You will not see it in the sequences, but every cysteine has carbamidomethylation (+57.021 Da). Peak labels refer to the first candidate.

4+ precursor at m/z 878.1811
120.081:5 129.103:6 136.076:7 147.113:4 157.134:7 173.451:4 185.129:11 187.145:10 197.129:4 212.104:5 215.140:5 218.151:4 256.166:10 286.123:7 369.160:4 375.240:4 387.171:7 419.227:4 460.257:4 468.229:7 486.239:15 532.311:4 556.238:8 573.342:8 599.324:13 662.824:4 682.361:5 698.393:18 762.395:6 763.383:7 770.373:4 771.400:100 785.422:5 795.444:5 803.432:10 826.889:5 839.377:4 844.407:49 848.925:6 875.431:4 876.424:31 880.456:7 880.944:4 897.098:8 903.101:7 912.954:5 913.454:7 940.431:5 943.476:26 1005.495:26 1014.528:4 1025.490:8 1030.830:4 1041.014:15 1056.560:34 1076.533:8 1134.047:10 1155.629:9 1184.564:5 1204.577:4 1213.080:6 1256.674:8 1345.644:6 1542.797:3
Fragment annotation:
147.113,y1
419.227,y4
532.311,y5
662.824,y12++
848.925,y16++
912.954,y17++
1005.495,y19++
1041.014,y20++
1076.533,y21++
1134.047,y22++
1184.564,y23++
1213.080,y24++
903.101,y27+++
185.129,b2
256.166,b3
460.257,b5
573.342,b6
803.432,b8
1014.528,b10
129.103,y1-H2O
1204.577,y24-NH3++
1345.644,y27-NH3++
785.422,b8-H2O
157.134,a2
556.238,internal PNAGTD
120.081,immonium F
136.076,immonium Y
913.454,y17++ isotope
Top candidate: LAAFGLTEPNAGTDAAGQQTTAVKDGDDYVINGTK
Reliability: 99%
PTMs: none
Calculated mass: 3508.6958 Da
Matched intensity: 32%
Bond coverage: 18 of 34
Measured neutral mass: 3508.695 Da
Residues the ladder does not order: L1-A2, F4-G5, T7-E8, P9-N10, G17-Q18, T20-V23, K24-V30, N32-T34

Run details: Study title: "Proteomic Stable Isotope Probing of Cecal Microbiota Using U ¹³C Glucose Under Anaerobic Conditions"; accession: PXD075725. Sample details: organism: mouse cecal microbiota; treatment: 100% U-13C glucose labelling; medium: deoxygenated M9 medium with 0.3 g/L sodium thioglycolate; setting: anaerobic incubation. Cleaved with trypsin. Data were collected with HCD fragmentation on Orbitrap Fusion Lumos.